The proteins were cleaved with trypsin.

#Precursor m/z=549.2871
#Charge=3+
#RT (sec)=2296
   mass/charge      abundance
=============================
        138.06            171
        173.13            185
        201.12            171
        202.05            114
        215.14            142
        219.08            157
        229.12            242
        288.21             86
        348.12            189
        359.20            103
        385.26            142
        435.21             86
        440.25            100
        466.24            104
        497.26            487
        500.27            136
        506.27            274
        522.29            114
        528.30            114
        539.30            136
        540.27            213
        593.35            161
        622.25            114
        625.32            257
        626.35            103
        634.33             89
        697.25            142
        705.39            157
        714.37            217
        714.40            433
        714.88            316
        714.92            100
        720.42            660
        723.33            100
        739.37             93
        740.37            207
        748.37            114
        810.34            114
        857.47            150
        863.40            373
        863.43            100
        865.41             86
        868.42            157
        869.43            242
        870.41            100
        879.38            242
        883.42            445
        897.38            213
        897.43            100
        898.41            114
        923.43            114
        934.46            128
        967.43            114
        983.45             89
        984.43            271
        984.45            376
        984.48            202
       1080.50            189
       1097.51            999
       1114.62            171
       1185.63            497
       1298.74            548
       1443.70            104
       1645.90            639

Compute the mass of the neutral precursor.
The neutral mass is 1644.839 Da, from (m/z − 1.00728) × 3.

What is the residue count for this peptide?
It contains 15 residues.

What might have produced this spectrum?
AM[Oxidation]EIASGLHPTHPIR (0.99)

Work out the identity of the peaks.
b2 = 219.08, y2 = 288.21, b3 = 348.12, y3 = 385.26, y13-H2O^2+ = 705.39, y13^2+ = 714.40, y6 = 720.42, y7 = 857.47, y10 = 1114.62, y11 = 1185.63, y12 = 1298.74

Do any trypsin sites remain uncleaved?
Zero missed sites.

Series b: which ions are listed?
b2 and b3.